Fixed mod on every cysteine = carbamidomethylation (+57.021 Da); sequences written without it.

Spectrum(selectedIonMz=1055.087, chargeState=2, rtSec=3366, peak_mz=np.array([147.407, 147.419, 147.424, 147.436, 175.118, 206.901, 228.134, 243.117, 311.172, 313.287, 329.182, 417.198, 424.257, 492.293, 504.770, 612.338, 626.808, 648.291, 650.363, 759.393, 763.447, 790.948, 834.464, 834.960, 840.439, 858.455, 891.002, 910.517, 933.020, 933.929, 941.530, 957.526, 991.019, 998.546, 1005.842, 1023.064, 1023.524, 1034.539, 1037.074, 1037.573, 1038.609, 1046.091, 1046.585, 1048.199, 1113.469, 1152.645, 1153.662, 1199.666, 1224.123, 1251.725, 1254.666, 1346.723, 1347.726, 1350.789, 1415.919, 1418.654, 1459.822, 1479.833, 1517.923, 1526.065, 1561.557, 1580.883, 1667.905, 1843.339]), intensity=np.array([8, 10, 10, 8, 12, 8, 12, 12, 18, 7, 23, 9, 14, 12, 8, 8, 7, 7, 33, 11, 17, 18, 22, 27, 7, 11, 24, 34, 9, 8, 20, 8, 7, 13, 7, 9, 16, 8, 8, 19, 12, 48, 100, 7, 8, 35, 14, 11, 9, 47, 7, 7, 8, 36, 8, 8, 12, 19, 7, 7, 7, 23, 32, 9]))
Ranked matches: {"LNTISTEVVNKFISAGFLR": "99%"}
Chemical formula: C96H157N25O28
Observed mass: 2108.159 Da
Order not fixed by the main ion series: S14-A15, G16-L18
What each peak is: 175.118 (y_1) | 228.134 (b_2) | 311.172 (b_3-H2O) | 329.182 (b_3) | 417.198 (internal STEV) | 424.257 (b_4-H2O) | 492.293 (y_4) | 612.338 (b_6-H2O) | 650.363 (y_6) | 759.393 (b_7) | 763.447 (y_7) | 790.948 (y_14++) | 834.464 (y_15++) | 834.960 (y_15++ 13C) | 840.439 (b_8-H2O) | 858.455 (b_8) | 891.002 (y_16++) | 910.517 (y_8) | 933.020 (y_17-NH3++) | 941.530 (y_17++) | 957.526 (b_9) | 998.546 (y_18++) | 1038.609 (y_9) | 1046.091 (prec-H2O++) | 1046.585 (prec-NH3++) | 1152.645 (y_10) | 1199.666 (b_11) | 1251.725 (y_11) | 1346.723 (b_12) | 1347.726 (b_12 13C) | 1350.789 (y_12) | 1459.822 (b_13) | 1479.833 (y_13) | 1580.883 (y_14) | 1667.905 (y_15)

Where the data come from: Conditions of this sample: run type: standard. For these spectra the fragmentation method was HCD. No biological sample was used; the peptides were synthesised.